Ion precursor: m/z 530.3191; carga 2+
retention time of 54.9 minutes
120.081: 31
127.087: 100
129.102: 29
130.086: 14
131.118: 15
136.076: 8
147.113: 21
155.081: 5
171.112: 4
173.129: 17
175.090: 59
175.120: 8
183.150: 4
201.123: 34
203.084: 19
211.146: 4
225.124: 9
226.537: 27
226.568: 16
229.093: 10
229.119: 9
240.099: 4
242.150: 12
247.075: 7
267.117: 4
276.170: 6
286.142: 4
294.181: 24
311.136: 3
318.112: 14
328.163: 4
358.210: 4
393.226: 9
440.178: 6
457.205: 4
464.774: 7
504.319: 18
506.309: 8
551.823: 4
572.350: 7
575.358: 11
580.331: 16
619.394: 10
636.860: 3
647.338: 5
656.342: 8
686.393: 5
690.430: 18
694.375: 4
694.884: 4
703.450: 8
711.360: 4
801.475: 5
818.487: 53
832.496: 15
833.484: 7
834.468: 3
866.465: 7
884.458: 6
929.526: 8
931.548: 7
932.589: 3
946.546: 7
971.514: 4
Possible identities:
1. IQQALLFAR - 99%
Molecular formula: C49H82N14O12; Calculated mass: 1058.6237 Da; Cleavages seen: 7 of 8; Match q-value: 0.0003; Order taken from the database: F7-A8
Labelled peaks: 120.081 [immonium F], 175.120 [y1], 225.124 [b2-NH3], 242.150 [b2], 328.163 [internal QQA], 393.226 [y3], 506.309 [y4], 619.394 [y5], 690.430 [y6], 818.487 [y7], 929.526 [y8-NH3], 946.546 [y8]
Another precursor seems to contribute: AMDLGGNVEKAPIFK [z=3] - 147.113 [y1], 203.084 [b2], 294.181 [y2], 318.112 [b3], 504.319 [y4], 575.358 [y5], 703.450 [y6], 832.496 [y7]

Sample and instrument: The analysed material came from Fomitopsis pinicola. Proteolysis: trypsin. Note that the instrument was Orbitrap Exploris 480.